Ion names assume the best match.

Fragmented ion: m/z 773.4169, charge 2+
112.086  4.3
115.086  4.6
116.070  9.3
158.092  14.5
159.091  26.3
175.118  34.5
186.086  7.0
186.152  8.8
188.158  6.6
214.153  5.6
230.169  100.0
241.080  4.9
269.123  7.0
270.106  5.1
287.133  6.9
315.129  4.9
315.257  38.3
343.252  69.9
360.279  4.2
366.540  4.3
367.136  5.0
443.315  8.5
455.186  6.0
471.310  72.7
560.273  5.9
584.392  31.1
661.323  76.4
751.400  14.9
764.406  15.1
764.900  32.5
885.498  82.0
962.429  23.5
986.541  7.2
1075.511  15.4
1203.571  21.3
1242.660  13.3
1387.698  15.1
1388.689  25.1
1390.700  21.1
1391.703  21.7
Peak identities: 112.086 is imm R-NH3, 158.092 is y1-NH3, 159.091 is imm W, 175.118 is y1, 186.086 is int(GQ), 230.169 is intact tag, 287.133 is y2-NH3, 315.129 is int(GQE), 315.257 is a1, 343.252 is b1, 443.315 is a2, 471.310 is b2, 560.273 is y5, 584.392 is b3, 661.323 is y6, 764.406 is precursor-H2O²⁺, 764.900 is precursor-NH3²⁺, 885.498 is b5, 962.429 is y8, 986.541 is b6, 1075.511 is y9, 1203.571 is y10, 1242.660 is b9
Matches:
  (tmt)-LQIWDTAGQER - 45%
  (tmt)-LQLWDTAGQER - 45%
The sequence fits with Ile and with Leu.

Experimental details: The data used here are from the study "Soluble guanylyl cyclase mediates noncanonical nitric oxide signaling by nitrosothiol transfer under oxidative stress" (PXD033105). The study covers Mus musculus and Rattus norvegicus. Proteins digested with trypsin, TMT 10-plex labelled, pooled, high-pH RP fractionated; biotinylated (formerly S-nitrosated) peptides enriched by avidin affinity; nano-LC C18 on Orbitrap, data-dependent CID MS/MS. The proteins underwent trypsin digestion. MS instrument: Q Exactive HF.